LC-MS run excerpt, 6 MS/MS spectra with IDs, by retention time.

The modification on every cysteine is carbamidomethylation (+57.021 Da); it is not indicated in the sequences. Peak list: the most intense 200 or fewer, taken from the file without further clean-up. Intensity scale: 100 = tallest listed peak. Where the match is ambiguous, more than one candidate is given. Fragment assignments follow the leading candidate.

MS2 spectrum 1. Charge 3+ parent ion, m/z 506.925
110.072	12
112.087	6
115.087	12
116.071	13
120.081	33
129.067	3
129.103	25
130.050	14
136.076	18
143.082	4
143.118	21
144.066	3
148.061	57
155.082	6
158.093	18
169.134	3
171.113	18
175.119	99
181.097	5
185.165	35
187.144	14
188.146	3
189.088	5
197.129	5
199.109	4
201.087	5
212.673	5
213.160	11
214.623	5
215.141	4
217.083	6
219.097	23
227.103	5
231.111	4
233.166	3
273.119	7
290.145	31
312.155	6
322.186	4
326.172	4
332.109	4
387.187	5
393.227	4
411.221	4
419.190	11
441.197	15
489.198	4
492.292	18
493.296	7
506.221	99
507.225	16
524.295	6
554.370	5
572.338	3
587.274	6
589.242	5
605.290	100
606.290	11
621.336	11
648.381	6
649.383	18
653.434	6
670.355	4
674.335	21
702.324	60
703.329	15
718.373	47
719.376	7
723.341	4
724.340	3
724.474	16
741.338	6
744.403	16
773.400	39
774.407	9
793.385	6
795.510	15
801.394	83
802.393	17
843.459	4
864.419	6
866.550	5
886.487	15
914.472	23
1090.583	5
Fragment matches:
y1 +R	175.12
y2 +D	290.15
y3 +E	419.19
y5 +VS	605.29
y6 +I	718.37
b5	589.24
b6 +L	702.32
b7 +V	801.39
b8 +I	914.47
y1-NH3	158.09
y2-NH3	273.12
y4-NH3	489.20
y5-H2O	587.27
y11-NH3^2	621.34
a6	674.34
a7	773.40
a8	886.49
int. GL-CO	143.12
int. GL	171.11
int. LV-CO	185.17
int. SE-CO	189.09
int. LV	213.16
int. SE	217.08
int. SED	332.11
imm R-NH3	112.09
y5 13C	606.29
b6 13C	703.33
y6 13C	719.38
a7 13C	774.41
b7 13C	802.39
Peptide call: MERDGLVIVSEDR (prob. 0.99)
Bonds covered: 7 of 12
Likely also present: KVVNIVAAAE, 2+, precursor 507.30. Ions: y1 148.06, y2 219.10, b5 554.37, b6 653.43, b7 724.47, b8 795.51, b9 866.55

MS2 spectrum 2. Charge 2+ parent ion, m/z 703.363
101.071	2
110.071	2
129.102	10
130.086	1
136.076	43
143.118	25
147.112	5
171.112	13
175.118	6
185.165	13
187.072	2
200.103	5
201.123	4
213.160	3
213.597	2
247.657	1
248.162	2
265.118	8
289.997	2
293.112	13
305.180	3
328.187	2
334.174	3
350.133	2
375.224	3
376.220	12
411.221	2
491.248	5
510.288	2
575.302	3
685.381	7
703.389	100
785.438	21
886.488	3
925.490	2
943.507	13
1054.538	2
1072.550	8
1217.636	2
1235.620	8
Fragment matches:
y1 +K	147.11
y3 +VE	375.22
y5 +AE	575.30
y7 +PI	785.44
y8 +T	886.49
y9 +G	943.51
y10 +E	1072.55
y11 +Y	1235.62
b2 +AV	171.11
b3 +Y	334.17
y1-H2O	129.10
y1-NH3	130.09
y9-H2O	925.49
y10-H2O	1054.54
a2	143.12
int. EG	187.07
int. YE-CO	265.12
int. YE	293.11
int. YEG	350.13
int. PIAE	411.22
int. PIAEV	510.29
imm Y	136.08
Peptide call: AVYEGTPIAEVEK (prob. 0.99)
Bonds covered: 8 of 12

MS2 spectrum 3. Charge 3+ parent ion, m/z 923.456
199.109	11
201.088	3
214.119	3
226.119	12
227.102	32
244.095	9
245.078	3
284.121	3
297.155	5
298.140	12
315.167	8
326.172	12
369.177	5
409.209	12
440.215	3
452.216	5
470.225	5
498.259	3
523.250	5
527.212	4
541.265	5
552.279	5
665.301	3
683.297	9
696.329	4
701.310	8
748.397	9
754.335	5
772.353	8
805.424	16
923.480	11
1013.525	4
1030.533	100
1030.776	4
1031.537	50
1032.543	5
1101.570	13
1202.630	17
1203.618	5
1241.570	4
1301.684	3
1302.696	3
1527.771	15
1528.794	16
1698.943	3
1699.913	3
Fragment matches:
y3^2 +FER	226.12
y4 +T	552.28
y5^2 +V	326.17
y6 +P	748.40
y7 +G	805.42
y9 +PQ	1030.53
y10 +A	1101.57
y11 +T	1202.63
y12 +V	1301.68
y14 +PE	1527.77
b3 +GAD	244.10
b8	701.31
b9 +A	772.35
b14	1241.57
y9-NH3	1013.53
b6-H2O	527.21
b8-H2O	683.30
b9-H2O	754.34
int. TP	199.11
int. EA	201.09
int. PE	227.10
int. DE	245.08
int. APQ	297.16
int. APE	298.14
int. APEA	369.18
int. PEAAT	470.23
int. PEVTA	498.26
y9 13C	1031.54
y9 13C2	1032.54
y12 13C	1302.70
Peptide call: GADETAGVAPEAATPEVTAPQGPVTFER (prob. 0.90)
Bonds covered: 13 of 27

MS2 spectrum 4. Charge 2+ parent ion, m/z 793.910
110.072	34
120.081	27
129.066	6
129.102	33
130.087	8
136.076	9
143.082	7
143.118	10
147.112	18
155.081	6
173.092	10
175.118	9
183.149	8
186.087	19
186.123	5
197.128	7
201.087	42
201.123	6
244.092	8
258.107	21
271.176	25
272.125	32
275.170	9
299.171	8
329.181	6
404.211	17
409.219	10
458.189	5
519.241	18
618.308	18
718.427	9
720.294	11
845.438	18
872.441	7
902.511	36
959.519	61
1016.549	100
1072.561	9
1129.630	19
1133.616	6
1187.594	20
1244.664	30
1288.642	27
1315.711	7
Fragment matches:
y1 +R	175.12
y3 +SF	409.22
y6 +PLV	718.43
y8 +PS	902.51
y9 +G	959.52
y10 +G	1016.55
y11 +L	1129.63
y12 +D	1244.66
y13 +A	1315.71
b2 +AE	201.09
b3 +A	272.13
b5 +AD	458.19
a2	173.09
int. AA	143.08
int. GP	155.08
int. AAD	258.11
imm F	120.08
Peptide call: AEAADLGGPSPLVSFR (prob. 0.99)
Bonds covered: 10 of 15
Likely also present: AGGLTDLNNLVDEGAK, 2+, precursor 793.90. Ions: b2 129.07, y1 147.11, b3 186.09, y3 275.17, b4 299.17, y4 404.21, y5 519.24, y6 618.31, y8 845.44, y10 1072.56, y11 1187.59, y12 1288.64

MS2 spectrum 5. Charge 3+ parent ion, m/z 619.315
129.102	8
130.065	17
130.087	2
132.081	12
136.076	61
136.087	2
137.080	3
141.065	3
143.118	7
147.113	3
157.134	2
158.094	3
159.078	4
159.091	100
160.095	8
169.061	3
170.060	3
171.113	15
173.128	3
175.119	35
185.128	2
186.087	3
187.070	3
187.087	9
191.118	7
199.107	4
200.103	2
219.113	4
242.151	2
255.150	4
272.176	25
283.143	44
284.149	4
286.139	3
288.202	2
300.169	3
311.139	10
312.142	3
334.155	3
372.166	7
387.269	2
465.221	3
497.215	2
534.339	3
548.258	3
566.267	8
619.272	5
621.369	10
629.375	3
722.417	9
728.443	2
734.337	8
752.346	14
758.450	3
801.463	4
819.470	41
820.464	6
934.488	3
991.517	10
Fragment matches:
y1 +R	175.12
y2 +L	288.20
y3 +V	387.27
y4 +F	534.34
y5 +S	621.37
y6 +T	722.42
y7 +P	819.47
y8 +D	934.49
y9 +G	991.52
b2 +AQ	200.10
b5 +HGA	465.22
b6 +T	566.27
b7 +W	752.35
y1-NH3	158.09
y7-H2O	801.46
b6-H2O	548.26
b7-H2O	734.34
int. IG-CO	143.12
int. IG	171.11
int. PT	199.11
int. WI-CO	272.18
int. IGD	286.14
int. WI	300.17
imm W	159.09
imm W 13C	160.10
Peptide call: AQHGATWIGDPTSFVLR (prob. 0.90)
Bonds covered: 13 of 16

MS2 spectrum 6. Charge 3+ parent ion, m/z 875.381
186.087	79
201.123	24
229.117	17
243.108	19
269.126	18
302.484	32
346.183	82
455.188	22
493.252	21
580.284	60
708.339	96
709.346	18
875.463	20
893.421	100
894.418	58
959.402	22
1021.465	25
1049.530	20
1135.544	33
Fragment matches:
y4	346.18
y5 +F	493.25
y6 +S	580.28
y8 +GA	708.34
y10 +GQ	893.42
y11 +Q	1021.47
b2 +GQ	186.09
b3-H2O	269.13
b5-H2O	455.19
b9-H2O	959.40
int. DI-CO	201.12
int. DI	229.12
int. NQ	243.11
y8 13C	709.35
y10 13C	894.42
Peptide call: GQTADFEDIFAM(ox)FNQGQGASFGGGR (prob. 0.90)
Bonds covered: 7 of 24

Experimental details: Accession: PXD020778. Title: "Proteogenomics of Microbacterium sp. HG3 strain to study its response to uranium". This sample is of Microbacterium sp. origin. Experimental condition: strain: HG3. Digestion protease: trypsin. Instrument for these spectra: Q Exactive HF.